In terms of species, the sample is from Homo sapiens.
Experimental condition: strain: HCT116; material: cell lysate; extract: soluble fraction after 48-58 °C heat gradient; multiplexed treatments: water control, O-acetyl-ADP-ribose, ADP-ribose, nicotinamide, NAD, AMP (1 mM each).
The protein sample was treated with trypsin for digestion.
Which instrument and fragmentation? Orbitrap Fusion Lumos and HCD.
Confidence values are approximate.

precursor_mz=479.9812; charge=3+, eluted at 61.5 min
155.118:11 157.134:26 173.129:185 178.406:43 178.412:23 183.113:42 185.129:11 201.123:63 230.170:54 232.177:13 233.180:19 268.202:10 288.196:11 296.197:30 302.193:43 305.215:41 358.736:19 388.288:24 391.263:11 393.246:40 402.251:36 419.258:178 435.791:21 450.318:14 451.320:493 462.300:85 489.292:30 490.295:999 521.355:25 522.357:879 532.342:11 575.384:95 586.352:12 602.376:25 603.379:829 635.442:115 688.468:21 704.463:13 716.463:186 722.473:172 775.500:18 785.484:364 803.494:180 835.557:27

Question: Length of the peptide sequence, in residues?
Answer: Residues: 8.

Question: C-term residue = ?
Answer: Lysine (K).

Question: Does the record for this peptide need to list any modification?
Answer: Yes. To be listed: a TMTpro tag on the N-terminus and a TMTpro tag on K8.

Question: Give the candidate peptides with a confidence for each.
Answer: (tmtpro)-NALLSLAK(tmtpro)
Posterior probability: 0.99
Next best: none found

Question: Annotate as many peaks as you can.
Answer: 490.30 -> b2, 522.36 -> y2, 603.38 -> b3, 451.32 -> y1, 785.48 -> b5-H2O, 716.46 -> b4, 173.13 -> int LS-CO, 803.49 -> b5, 419.26 -> b1, 722.47 -> y4, 635.44 -> y3, 575.38 -> a3, 462.30 -> a2, 201.12 -> int LS, 183.11 -> int LS-H2O, 305.22 -> whole tag, 835.56 -> y5, 157.13 -> int AL-CO, 688.47 -> a4, 775.50 -> a5, 704.46 -> y4-H2O, 586.35 -> b3-NH3, 185.13 -> int AL, 391.26 -> a1

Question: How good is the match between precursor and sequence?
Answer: The mass error is +0.4 ppm, as the calculated m/z is 479.9810.